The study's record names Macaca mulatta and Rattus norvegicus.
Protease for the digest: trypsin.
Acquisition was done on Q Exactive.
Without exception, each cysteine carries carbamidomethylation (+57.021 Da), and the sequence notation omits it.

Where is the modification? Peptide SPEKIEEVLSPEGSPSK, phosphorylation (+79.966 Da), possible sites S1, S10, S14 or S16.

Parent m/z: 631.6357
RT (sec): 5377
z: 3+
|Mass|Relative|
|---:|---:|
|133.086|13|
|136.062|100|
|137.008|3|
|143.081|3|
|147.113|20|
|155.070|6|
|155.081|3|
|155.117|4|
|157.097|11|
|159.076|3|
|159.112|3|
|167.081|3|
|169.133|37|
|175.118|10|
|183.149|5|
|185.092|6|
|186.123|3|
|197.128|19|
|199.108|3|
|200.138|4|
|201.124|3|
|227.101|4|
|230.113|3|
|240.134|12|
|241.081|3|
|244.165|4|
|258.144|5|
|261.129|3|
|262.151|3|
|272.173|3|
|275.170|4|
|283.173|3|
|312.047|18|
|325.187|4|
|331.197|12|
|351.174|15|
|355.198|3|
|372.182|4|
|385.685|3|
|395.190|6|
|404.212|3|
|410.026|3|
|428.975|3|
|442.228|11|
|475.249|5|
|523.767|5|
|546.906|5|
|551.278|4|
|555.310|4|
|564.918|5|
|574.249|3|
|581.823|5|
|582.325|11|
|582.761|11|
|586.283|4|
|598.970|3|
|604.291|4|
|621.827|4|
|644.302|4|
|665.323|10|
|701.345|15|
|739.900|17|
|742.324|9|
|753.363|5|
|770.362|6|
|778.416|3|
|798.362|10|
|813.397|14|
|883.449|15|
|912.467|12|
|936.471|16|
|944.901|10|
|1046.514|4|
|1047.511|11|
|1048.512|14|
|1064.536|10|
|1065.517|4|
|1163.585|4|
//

The fragment evidence, y7++ at 351.174, y5+ at 475.249 and y7+ at 701.345, agrees with S10 but not with S14. The fragment evidence, y3+ at 331.197, y7++ at 351.174 and y7+ at 701.345, agrees with S10 but not with S16. A modification at S10 accounts for b2+ at 185.092, b7+ at 813.397 and b8+ at 912.467, whereas one at S1 does not. The modified site is S10, giving SPEKIEEVLS(ph)PEGSPSK.

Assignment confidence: 0.99
Assignments:
- y1+, 147.113
- y3+, 331.197
- y5+, 475.249
- y6+, 604.291
- y7+, 701.345
- y7++, 351.174
- b2+, 185.092
- b4+, 442.228
- b5+, 555.310
- b7+, 813.397
- b8+, 912.467
- y6-H2O+, 586.283
- y8-H3PO4+, 770.362
- y8-H3PO4++, 385.685
- y9-H3PO4+, 883.449
- b2-H2O+, 167.081
- a2+, 157.097
- precursor-H3PO4+++, 598.970
- internal-PEK, 355.198